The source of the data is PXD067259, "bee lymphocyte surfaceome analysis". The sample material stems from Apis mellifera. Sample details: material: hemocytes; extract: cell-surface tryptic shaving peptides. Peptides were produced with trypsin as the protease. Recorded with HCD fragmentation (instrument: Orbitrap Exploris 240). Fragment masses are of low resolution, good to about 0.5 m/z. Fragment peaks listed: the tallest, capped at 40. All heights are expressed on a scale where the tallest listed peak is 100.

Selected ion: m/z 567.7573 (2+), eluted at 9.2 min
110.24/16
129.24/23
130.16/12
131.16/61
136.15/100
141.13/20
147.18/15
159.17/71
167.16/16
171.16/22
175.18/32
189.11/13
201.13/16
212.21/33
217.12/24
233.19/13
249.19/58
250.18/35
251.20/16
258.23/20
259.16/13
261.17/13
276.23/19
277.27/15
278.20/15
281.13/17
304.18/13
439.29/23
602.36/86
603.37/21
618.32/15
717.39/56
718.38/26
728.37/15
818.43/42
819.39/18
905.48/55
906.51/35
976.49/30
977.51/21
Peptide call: ASASTDYYTR [high]
Modifications: none
Molecular formula: C48H71N13O19
Calculated monoisotopic mass: 1133.4989 Da
Error: +1.0 ppm
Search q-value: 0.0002
Source protein: Pyruvate dehydrogenase E1 component subunit alpha (551103, A0A7M7H5K1)
Taxon: Apis mellifera
Residues the ladder does not order: A1-S2
Fragment assignments: 131.16 a2+ | 136.15 imm. Y | 141.13 b2-H2O+ | 159.17 b2+ | 175.18 y1+ | 212.21 b3-H2O+ | 258.23 y2-H2O+ | 276.23 y2+ | 439.29 y3+ | 602.36 y4+ | 603.37 y4+ isotope | 717.39 y5+ | 718.38 y5+ isotope | 818.43 y6+ | 819.39 y6+ isotope | 905.48 y7+ | 906.51 y7+ isotope | 976.49 y8+ | 977.51 y8+ isotope